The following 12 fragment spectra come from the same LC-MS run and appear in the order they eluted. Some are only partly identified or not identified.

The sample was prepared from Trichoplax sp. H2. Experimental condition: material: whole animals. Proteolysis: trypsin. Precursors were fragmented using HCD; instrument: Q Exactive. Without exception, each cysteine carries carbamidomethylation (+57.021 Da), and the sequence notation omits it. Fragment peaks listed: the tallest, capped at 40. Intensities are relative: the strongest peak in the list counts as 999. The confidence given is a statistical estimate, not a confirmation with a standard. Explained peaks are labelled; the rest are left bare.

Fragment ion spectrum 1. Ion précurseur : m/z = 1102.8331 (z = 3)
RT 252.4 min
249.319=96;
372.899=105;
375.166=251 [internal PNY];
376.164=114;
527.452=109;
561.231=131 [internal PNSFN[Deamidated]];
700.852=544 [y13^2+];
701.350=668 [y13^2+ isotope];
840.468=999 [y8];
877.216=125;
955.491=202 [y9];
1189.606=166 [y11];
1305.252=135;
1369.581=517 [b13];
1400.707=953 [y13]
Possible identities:
1. DGPQTFNDNHSGVPNYYPNSFN[Deamidated]GPIANVNR 60%
2. something unlisted 40%

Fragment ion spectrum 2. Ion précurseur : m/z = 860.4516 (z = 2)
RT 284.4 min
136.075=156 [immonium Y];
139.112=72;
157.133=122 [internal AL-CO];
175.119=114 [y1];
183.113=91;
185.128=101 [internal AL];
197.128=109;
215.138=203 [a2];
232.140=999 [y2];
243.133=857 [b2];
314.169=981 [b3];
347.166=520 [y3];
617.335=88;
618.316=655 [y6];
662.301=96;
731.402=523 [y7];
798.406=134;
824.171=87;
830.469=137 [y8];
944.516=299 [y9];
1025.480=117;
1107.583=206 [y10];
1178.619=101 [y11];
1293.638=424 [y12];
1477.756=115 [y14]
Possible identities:
1. IEALDAYNVIGTIN[Deamidated]GR 99%
Precursor error: +2.8 ppm | Bonds covered: 12 of 15 | Source protein: glutamate carboxypeptidase II (TRIADDRAFT_64334, B3SAI0) | Residues whose order the peaks leave open: I1-E2, G11-I13

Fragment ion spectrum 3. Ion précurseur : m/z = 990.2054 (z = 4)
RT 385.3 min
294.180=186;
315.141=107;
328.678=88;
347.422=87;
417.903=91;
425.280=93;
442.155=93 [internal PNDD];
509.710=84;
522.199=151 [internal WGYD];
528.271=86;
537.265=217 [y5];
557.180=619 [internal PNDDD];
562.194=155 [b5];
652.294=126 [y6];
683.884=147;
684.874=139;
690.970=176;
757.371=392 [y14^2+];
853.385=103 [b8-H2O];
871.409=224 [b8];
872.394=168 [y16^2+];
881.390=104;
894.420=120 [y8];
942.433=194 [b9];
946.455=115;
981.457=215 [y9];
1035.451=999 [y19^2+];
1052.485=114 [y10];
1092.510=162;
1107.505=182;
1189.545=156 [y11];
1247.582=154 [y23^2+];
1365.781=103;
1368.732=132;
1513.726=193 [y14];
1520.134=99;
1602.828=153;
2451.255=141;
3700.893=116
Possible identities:
1. TSEEDPIVAWGYDPTLLPNDDDPNIHASEIDFEGGK selected as M+1 90%
Bonds covered: 13 of 35 | Source protein: Amidohydrolase 3 domain-containing protein (TRIADDRAFT_62053, B3SCP8) | Residues whose order the peaks leave open: T1-D5, P6-V8, W10-D13, P14-L17, P18-D20, P23-I25, E29-I30, F32-K36

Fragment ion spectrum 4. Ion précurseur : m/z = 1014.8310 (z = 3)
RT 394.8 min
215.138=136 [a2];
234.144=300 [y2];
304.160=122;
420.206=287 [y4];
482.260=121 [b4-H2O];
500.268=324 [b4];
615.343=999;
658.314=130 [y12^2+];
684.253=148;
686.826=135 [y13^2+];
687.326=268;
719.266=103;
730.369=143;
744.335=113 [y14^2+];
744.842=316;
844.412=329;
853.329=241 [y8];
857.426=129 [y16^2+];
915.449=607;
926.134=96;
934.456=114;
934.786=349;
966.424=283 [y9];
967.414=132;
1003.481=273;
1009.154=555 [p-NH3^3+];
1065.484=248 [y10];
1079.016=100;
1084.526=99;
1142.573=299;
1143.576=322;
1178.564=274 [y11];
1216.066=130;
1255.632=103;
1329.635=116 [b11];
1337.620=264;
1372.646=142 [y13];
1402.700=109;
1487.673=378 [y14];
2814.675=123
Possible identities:
1. ELKEICNDVLDLLN[Deamidated]GHLVLCASDGESK 90%
Precursor error: +0.9 ppm | Bonds covered: 11 of 26 | Source protein: 14-3-3 protein epsilon (TRIADDRAFT_63383, B3S6H3) | Residues whose order the peaks leave open: E1-E4, I5-D11, C20-D23, G24-E25, S26-K27

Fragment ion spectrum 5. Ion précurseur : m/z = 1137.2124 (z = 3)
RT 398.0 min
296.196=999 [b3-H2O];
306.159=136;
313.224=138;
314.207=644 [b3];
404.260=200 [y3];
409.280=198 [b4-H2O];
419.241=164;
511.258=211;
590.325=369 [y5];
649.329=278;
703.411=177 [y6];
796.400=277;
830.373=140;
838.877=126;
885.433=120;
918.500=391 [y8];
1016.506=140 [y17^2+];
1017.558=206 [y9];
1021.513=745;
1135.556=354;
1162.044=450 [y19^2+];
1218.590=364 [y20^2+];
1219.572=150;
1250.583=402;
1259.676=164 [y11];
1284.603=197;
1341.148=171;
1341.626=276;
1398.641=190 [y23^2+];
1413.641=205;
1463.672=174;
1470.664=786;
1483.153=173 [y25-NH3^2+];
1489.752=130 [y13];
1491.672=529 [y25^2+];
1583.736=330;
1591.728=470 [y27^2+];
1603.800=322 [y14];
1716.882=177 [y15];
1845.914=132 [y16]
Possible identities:
1. IISIGEDNMICMWEINTENQVSQLGETKR selected as M+1 99%
Bonds covered: 17 of 28 | Source protein: Lethal giant larvae homologue 2 domain-containing protein (TRIADDRAFT_31093, B3S8G3) | Residues whose order the peaks leave open: G5-E6, D7-M9, C11-M12, T17-E18, N19-Q20, S22-Q23, G25-E26, T27-R29

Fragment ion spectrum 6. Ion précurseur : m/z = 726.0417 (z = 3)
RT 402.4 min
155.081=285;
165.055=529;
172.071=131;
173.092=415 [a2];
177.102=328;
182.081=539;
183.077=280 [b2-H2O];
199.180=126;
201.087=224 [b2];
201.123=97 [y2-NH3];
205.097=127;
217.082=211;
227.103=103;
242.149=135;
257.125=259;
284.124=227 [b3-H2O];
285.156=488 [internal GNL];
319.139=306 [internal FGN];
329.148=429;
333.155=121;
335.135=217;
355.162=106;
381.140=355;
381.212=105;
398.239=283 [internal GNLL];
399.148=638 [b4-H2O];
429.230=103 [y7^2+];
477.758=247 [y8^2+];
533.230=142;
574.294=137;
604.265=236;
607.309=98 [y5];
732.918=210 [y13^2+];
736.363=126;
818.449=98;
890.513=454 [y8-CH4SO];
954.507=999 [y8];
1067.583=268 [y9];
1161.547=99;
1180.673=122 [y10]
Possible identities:
1. EATDFFGNLLLPHLIEM[Oxidation]AK selected as M+1 90%
Bonds covered: 7 of 18 | Source protein: Uncharacterized protein (TRIADDRAFT_36926, B3RKH6) | Residues whose order the peaks leave open: E1-A2, T3-F6, G7-L9, H13-L14, I15-K19

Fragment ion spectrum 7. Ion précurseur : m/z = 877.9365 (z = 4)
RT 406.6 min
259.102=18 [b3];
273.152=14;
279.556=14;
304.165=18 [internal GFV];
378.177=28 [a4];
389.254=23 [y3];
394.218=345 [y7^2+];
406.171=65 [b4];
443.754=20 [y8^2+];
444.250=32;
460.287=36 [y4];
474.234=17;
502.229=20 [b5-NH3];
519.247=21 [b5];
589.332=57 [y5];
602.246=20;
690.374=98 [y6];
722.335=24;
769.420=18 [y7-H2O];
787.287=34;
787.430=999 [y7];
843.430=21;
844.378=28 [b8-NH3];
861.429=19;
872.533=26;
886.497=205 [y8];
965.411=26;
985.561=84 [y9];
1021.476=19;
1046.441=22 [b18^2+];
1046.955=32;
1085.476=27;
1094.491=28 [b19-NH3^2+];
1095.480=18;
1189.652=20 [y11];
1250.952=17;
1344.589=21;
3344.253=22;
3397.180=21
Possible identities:
1. GSNFIDNICVYAESDKDYIIGFVVPTEATLR selected as M+2 85%
2. GSNFIDN[Deamidated]ICVYAESDKDYIIGFVVPTEATLR selected as M+1 5%
The 1 Da shift has two readings: isotope or deamidation.
Bonds covered: 12 of 30 | Source protein: long-chain-fatty-acid--CoA ligase (TRIADDRAFT_36885, B3RIX4) | Residues whose order the peaks leave open: G1-N3, D6-Y18, G21-F22, T29-R31

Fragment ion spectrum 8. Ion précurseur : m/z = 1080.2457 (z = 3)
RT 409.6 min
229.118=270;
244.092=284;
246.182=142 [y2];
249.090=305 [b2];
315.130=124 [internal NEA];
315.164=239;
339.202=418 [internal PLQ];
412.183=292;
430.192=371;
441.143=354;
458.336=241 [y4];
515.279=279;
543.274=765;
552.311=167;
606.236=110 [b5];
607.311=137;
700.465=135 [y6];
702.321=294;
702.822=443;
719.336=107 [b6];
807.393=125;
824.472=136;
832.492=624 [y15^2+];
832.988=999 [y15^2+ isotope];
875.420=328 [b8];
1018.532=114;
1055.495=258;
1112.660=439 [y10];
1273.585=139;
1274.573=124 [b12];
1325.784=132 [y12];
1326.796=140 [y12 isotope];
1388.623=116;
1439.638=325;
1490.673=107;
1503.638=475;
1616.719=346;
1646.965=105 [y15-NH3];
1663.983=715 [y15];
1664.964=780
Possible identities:
1. TM[Oxidation]LEDLGVGEVNEAVPLQNVNNAILELVVK selected as M+2 90%
Bonds covered: 11 of 29 | Source protein: Skp1-related protein (TRIADDRAFT_63284, B3RW23) | Residues whose order the peaks leave open: T1-M2, L3-D5, G7-V8, G9-N12, E13-V15, P16-Q18, N19-V20, N21-I24, L25-E26, L27-V28, V29-K30

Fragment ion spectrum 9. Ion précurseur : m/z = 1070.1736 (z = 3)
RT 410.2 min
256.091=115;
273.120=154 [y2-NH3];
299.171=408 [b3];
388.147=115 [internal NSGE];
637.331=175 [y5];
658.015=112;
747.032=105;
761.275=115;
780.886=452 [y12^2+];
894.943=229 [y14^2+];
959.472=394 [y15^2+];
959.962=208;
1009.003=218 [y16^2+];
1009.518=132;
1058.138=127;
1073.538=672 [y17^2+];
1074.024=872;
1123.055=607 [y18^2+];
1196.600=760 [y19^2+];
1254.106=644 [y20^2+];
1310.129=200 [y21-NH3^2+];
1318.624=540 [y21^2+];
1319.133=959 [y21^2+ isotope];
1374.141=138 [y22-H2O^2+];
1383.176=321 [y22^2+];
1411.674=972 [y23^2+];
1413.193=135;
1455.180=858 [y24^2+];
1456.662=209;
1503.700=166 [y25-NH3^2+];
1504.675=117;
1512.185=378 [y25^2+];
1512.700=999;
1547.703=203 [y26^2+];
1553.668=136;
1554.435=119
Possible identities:
1. IANSGEEDFVEVELDRFNLTYESLFDR selected as M+1 99%
Bonds covered: 15 of 26 | Source protein: Uncharacterized protein (TRIADDRAFT_53777, B3RQ50) | Residues whose order the peaks leave open: L14-D15, R16-E22, S23-R27

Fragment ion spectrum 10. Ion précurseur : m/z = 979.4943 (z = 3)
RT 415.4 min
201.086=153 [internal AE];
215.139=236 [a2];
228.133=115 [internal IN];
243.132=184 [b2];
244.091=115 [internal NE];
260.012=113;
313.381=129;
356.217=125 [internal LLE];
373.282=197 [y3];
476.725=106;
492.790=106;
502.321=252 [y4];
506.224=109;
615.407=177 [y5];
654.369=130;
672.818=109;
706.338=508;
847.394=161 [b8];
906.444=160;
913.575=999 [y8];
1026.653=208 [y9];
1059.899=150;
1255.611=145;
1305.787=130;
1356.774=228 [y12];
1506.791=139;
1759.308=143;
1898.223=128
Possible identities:
1. ELAESGM[Oxidation]INLFDNESDQIGQLLELIK selected as M+1 90%
Bonds covered: 8 of 25 | Source protein: Endophilin-A (TRIADDRAFT_22026, B3RRQ8) | Residues whose order the peaks leave open: E1-L2, A3-I8, N9-E14, S15-Q17, G19-L21, L24-K26

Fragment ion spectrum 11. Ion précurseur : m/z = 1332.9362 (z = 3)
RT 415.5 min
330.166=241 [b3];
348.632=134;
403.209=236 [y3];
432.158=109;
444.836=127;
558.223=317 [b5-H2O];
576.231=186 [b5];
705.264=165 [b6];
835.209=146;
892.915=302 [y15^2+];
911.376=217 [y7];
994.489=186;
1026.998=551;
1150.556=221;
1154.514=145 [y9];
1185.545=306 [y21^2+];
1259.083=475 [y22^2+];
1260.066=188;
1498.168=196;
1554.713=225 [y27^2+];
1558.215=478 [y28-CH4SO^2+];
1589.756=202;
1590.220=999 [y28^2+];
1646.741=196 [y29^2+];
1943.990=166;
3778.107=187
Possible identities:
1. LESMDEIAN[Deamidated]DFDVFACSPGLGAFELLKDETM[Oxidation]MPMR 50%
2. LESMDEIANDFDVFACSPGLGAFELLKDETM[Oxidation]MPMR selected as M+1 20%
3. LESMDEIANDFDVFACSPGLGAFELLKDETMM[Oxidation]PMR selected as M+1 20%
Source protein: FAD dependent oxidoreductase domain-containing protein (TRIADDRAFT_64116, B3S2T6)

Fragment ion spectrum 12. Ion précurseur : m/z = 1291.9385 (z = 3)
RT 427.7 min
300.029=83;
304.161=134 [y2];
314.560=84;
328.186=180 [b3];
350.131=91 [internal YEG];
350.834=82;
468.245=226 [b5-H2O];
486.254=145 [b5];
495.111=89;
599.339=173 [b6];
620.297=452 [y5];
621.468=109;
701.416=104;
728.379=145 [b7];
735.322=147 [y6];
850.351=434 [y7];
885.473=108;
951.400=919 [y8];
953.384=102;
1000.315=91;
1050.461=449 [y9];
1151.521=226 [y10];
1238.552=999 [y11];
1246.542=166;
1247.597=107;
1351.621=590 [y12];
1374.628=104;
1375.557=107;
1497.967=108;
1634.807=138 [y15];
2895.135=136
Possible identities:
1. DIVSALECEDLEQDVQTYEGLLLSTVTDDSTQER selected as M+2 90%
Bonds covered: 14 of 33 | Source protein: eIF3a PCI domain-containing protein (TRIADDRAFT_50583, B3S2S1) | Residues whose order the peaks leave open: D1-V3, S4-A5, C8-E19, G20-L22, S30-Q32, E33-R34